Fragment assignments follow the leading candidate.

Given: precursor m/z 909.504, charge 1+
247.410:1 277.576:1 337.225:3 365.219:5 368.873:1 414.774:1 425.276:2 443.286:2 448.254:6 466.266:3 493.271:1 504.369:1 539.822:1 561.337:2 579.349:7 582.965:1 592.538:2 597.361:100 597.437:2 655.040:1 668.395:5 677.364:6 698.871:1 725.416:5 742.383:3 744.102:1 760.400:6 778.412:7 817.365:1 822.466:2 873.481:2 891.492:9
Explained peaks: 597.361 (y6) | 891.492 (parent-H2O) | 778.412 (b9) | 579.349 (y6-H2O) | 760.400 (b9-H2O) | 677.364 (b8) | 725.416 (y8) | 668.395 (y7) | 365.219 (internal-PGPL) | 466.266 (internal-PGPLT) | 443.286 (y4) | 425.276 (y4-H2O) | 822.466 (y9)
Proposed peptide: SPGAPGPLTL (secure)
Modifications: none | Elemental formula: C41H68N10O13 | Theoretical neutral mass: 908.4967 Da | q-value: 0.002 | From protein: Zyxin (ZYX, Q15942) | Species: Homo sapiens | Order not shown by the fragments: P5-G6, P7-L8

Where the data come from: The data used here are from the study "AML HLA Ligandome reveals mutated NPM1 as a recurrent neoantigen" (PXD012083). Material from Homo sapiens was analysed. No protease was added before measurement. Fragmentation method: CID.